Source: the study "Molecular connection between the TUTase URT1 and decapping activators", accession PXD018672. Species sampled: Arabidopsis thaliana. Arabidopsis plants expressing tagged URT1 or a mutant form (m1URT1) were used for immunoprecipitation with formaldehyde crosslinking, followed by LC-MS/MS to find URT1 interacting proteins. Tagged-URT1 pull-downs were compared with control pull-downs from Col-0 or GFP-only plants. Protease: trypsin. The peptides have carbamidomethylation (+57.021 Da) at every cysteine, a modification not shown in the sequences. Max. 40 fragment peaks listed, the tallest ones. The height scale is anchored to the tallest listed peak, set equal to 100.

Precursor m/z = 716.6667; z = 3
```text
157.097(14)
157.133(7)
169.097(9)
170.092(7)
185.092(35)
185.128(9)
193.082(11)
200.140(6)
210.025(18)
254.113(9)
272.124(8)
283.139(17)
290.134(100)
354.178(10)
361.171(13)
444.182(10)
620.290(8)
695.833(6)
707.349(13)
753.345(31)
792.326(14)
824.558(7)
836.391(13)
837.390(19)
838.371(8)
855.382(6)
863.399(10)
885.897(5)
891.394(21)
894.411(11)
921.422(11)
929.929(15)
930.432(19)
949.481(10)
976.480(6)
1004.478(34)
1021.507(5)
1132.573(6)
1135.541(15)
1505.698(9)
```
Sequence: GRDDFSNVLKEEDPANAPSS (99%)
Modified residues: none | Calculated mass: 2146.9767 Da | Precursor mass error: +0.7 ppm | Explained intensity: 76% | Bond coverage: 11 of 19 | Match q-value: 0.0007 | Residues whose order the peaks leave open: G1-D4, F5-N7, P14-A15
Matched peaks: 290.134 (y3) | 185.092 (int. PS) | 1004.478 (b9) | 753.345 (b13++) | 891.394 (b8) | 837.390 (b15++) | 930.432 (b17++ iso1) | 283.139 (int. PAN) | 929.929 (b17++) | 157.097 (int. PS-CO) | 792.326 (b7) | 361.171 (y4) | 894.411 (b16++) | 921.422 (b17-NH3++) | 193.082 (y2) | 444.182 (b4) | 354.178 (int. PANA) | 863.399 (a8) | 169.097 (int. PA) | 272.124 (y3-H2O) | 620.290 (y12-H2O++) | 976.480 (a9) | 695.833 (b12++) | 1132.573 (b10) | 885.897 (b16-NH3++)